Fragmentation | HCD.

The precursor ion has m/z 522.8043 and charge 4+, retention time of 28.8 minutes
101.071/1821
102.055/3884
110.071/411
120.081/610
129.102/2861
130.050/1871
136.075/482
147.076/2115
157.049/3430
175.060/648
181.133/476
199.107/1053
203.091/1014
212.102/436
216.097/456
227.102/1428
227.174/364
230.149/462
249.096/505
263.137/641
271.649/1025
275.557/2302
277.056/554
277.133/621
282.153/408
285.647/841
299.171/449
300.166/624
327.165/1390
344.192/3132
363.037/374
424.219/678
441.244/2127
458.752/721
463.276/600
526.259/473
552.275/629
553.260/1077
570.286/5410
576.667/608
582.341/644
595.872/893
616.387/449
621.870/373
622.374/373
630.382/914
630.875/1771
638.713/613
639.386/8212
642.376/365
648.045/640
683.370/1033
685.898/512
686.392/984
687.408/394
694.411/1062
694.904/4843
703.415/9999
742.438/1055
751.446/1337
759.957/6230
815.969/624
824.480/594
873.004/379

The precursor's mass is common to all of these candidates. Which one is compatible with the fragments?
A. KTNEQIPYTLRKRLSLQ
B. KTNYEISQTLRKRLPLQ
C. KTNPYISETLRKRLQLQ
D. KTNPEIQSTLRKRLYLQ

The peptide is KTNPEIQSTLRKRLYLQ (D). Matched b and y fragment ions: 8 for A, 6 for B, 8 for C and 15 for D.

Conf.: high, 99%
Annotated peaks: 101.07 Q immonium, 102.06 E immonium, 130.05 y1-NH3, 136.08 Y immonium, 147.08 y1, 199.11 int. PE-CO, 212.10 int. NP, 216.10 int. TN, 227.10 int. PE, 230.15 b2, 277.13 b5-NH3²⁺, 285.65 b5²⁺, 327.17 b3-NH3, 344.19 b3, 424.22 b4-NH3, 441.24 b4, 552.28 b5-H2O, 553.26 b5-NH3, 570.29 b5, 582.34 y14³⁺, 595.87 y9²⁺, 630.38 y10-H2O²⁺, 630.88 y10-NH3²⁺, 639.39 y10²⁺, 648.05 b16³⁺, 683.37 b6, 694.41 y11-H2O²⁺, 694.90 y11-NH3²⁺, 703.42 y11²⁺, 751.45 y12-NH3²⁺, 759.96 y12²⁺, 815.97 y13-NH3²⁺, 824.48 y13²⁺, 873.00 y14²⁺